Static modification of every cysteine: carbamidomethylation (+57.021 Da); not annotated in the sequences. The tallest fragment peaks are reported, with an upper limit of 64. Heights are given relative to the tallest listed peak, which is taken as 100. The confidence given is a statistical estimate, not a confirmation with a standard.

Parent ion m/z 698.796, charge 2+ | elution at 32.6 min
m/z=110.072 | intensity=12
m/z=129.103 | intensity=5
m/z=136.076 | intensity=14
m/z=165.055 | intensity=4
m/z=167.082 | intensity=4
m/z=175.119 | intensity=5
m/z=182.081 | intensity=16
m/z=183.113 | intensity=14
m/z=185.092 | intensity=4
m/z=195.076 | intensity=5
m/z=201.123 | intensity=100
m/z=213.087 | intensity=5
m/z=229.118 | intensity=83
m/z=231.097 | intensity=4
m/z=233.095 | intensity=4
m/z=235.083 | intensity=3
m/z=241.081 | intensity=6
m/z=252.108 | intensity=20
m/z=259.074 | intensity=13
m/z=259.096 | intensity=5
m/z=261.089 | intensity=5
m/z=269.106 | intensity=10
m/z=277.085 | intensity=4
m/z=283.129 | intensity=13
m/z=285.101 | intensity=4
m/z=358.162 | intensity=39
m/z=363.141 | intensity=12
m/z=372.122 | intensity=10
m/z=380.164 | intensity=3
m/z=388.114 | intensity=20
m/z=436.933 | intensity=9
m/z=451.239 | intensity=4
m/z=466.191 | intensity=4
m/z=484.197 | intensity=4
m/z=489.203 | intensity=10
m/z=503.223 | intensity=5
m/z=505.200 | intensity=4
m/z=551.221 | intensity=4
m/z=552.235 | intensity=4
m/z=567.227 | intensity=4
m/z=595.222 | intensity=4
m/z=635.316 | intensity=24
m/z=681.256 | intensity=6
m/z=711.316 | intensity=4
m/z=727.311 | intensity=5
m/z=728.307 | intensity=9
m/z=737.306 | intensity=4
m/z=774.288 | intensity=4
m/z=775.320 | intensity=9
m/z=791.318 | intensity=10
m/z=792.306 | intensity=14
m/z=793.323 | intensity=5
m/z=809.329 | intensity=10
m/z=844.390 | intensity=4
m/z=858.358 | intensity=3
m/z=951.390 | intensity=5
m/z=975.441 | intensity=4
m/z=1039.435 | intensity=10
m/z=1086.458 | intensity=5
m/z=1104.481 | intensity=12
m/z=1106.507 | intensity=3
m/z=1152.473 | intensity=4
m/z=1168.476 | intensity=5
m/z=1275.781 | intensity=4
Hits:
1. VEEMVQNHM(ox)TY, probability 0.99
Chemical formula: C58H89N15O21S2
Monoisotopic mass: 1395.5799 Da
Backbone bonds with an ion: 7 of 10
Source protein: Ceramide transfer protein (CERT1, Q9Y5P4)
Protein's organism: Homo sapiens
Observed mass: 1395.577 Da
Order not fixed by the main ion series: V1-E2, Q6-N7, H8-M9
Peaks accounted for: [(110.07, "immonium H"), (136.08, "immonium Y"), (182.08, "y1"), (201.12, "a2"), (229.12, "b2"), (233.10, "internal-EM-CO"), (252.11, "internal-NH"), (261.09, "internal-EM"), (283.13, "y2"), (285.10, "internal-HM(ox)"), (358.16, "b3"), (489.20, "b4"), (503.22, "y4-CH4SO"), (567.23, "y4"), (791.32, "y6-H2O"), (792.31, "y6-NH3"), (809.33, "y6"), (844.39, "y7-CH4SO"), (975.44, "y8-CH4SO"), (1039.44, "y8"), (1104.48, "y9-CH4SO"), (1168.48, "y9")]

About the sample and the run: Biological source: Homo sapiens. Precursors were fragmented using HCD.